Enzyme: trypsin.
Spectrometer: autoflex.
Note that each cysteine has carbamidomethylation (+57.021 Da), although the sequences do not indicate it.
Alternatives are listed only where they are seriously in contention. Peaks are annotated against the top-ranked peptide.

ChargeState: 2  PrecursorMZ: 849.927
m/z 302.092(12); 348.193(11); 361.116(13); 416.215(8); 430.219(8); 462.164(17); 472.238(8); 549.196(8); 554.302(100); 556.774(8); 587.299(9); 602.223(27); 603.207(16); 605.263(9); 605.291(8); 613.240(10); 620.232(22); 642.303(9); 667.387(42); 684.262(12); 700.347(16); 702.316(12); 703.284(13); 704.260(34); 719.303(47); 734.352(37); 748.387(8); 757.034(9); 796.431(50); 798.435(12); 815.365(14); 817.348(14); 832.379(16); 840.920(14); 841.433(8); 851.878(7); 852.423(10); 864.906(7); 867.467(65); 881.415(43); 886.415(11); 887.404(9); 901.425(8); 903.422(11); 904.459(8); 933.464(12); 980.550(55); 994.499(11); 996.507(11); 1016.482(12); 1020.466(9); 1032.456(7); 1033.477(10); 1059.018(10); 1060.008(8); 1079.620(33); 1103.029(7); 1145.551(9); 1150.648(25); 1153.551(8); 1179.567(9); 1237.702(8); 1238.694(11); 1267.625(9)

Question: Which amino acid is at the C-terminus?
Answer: Arginine (R).

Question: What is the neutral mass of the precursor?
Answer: With 1.00728 as the proton mass, (m/z − 1.00728) × 2 = 1697.839 Da.

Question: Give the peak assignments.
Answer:
y6+	554.302
y7+	667.387
y8+	796.431
y9+	867.467
y10+	980.550
y11+	1079.620
y12+	1150.648
y13+	1237.702
b3+	361.116
b4+	462.164
b5+	549.196
b6+	620.232
b7+	719.303
b8+	832.379
b9+	903.422
b10+	1032.456
b11+	1145.551
b6-H2O+	602.223
b6-NH3+	603.207
b8-NH3+	815.365
precursor-H2O++	840.920

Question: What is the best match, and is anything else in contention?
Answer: NMDTSAVLAEIPAGPGR
Confidence in the match: firm